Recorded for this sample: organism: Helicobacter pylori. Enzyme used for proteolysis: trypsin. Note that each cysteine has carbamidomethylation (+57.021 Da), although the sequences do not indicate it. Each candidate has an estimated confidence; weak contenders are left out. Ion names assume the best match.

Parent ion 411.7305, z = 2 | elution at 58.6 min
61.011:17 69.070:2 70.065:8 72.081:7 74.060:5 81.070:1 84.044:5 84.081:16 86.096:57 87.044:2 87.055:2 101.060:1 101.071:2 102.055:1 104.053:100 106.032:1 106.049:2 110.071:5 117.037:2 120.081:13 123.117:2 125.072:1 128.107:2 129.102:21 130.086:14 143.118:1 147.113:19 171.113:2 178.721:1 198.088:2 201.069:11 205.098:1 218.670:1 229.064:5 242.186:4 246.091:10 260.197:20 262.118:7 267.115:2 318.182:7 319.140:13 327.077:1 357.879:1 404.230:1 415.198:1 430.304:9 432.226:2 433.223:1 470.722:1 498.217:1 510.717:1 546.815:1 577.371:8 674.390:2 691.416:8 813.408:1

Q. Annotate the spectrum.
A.
y1 +K	147.113
y2 +L	260.197
y4 +GI	430.304
y5 +F	577.371
y6 +N	691.416
b2 +MN	246.091
y1-18	129.102
y1-17	130.086
y2-18	242.186
y6-17	674.390
b2-17	229.064
internal-GI-28	143.118
internal-GI	171.113
internal-FG	205.098
internal-NF	262.118
internal-FGI	318.182
internal-NFG	319.140
internal-NFGI	432.226
imm. K-17	84.081
imm. L/I	86.096
imm. N	87.055
imm. M	104.053
imm. F	120.081

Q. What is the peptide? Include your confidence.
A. MNFGILK (almost certain)

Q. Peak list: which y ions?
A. y1, y2, y4, y5 and y6.

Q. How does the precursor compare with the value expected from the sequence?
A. The theoretical value, m/z 411.7307, yields a relative error of -0.6 ppm.